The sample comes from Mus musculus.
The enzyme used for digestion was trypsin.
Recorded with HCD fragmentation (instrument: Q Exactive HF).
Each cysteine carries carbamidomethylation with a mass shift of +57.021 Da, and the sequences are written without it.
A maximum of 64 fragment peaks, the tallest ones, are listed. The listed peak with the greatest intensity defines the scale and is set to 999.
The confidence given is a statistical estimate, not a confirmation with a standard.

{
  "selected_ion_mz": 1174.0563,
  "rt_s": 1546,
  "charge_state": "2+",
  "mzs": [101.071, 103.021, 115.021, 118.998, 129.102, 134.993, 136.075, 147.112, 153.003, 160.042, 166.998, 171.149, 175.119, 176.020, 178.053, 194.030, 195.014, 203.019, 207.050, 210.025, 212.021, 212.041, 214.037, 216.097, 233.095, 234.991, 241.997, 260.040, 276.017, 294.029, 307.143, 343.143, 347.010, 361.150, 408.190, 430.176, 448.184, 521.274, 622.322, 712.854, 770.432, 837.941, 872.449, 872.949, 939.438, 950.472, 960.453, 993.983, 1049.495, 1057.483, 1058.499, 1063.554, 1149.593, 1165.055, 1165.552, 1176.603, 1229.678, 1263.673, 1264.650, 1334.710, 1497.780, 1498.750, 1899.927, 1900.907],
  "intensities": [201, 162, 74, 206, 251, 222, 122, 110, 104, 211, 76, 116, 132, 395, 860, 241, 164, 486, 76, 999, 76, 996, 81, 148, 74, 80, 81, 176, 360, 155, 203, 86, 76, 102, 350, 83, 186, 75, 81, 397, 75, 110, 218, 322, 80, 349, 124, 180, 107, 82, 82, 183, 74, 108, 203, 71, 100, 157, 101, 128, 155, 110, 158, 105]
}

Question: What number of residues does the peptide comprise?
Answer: Its length is 21 residues.

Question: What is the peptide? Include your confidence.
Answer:
#1 MTQSPSSMYASLGERVTITCK (confidence 99%)

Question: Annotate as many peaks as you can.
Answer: 408.19 [y3]; 950.47 [y17^2]; 129.10 [y1-18]; 1165.55 [precursor-17^2]; 307.14 [y2]; 101.07 [imm(Q)]; 448.18 [b4]; 1063.55 [y9]; 993.98 [y18^2]; 1899.93 [y17]; 1263.67 [y11]; 1497.78 [y13]; 1334.71 [y12]; 136.08 [imm(Y)]; 147.11 [y1]; 1165.06 [precursor-18^2]; 1049.50 [y19-17^2]; 361.15 [b3]; 343.14 [b3-18]; 430.18 [b4-18]; 622.32 [y5]; 521.27 [y4]; 233.10 [b2]

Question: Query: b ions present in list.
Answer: b2, b3 and b4.

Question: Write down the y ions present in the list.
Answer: y1, y2, y3, y4, y5, y9, y11, y12, y13, y17 and y18.